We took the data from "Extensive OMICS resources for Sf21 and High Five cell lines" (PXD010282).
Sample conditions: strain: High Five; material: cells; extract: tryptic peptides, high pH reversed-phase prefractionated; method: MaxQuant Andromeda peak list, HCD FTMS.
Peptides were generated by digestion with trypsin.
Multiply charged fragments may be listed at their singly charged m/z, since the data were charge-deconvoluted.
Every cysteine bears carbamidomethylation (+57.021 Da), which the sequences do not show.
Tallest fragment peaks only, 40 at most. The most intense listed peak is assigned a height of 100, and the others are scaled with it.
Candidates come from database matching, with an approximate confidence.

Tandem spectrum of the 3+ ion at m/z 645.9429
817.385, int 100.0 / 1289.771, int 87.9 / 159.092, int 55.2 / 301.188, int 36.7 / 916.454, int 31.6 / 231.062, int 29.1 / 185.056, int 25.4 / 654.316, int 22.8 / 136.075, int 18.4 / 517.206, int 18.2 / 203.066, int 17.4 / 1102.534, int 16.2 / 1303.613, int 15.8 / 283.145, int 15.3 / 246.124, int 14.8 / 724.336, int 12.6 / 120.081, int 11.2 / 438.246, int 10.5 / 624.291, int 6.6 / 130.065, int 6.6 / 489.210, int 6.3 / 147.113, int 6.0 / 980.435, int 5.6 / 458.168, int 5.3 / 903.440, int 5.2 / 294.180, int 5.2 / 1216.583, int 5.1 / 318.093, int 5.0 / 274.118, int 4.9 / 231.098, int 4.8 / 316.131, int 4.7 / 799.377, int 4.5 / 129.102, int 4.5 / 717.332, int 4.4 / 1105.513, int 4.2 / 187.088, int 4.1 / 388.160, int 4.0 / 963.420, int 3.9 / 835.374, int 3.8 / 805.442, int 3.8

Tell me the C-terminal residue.
That is lysine (K).

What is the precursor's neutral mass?
Take the m/z, subtract 1.00728, multiply what remains by 3, and you get 1934.807 Da.

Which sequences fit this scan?
* DDSWESNWVYSEHPGK | 99%

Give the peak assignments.
147.113 = y1; 301.188 = y3; 438.246 = y4; 654.316 = y6; 817.385 = y7; 916.454 = y8; 1102.534 = y9; 1216.583 = y10; 1303.613 = y11; 231.062 = b2; 318.093 = b3; 129.102 = y1-H2O; 799.377 = y7-H2O; 203.066 = a2; 246.124 = int. SW-CO; 274.118 = int. SW; 316.131 = int. WE; 388.160 = int. SNW; 517.206 = int. WESN; 136.075 = imm. Y; 159.092 = imm. W

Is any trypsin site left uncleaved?
Count: 0.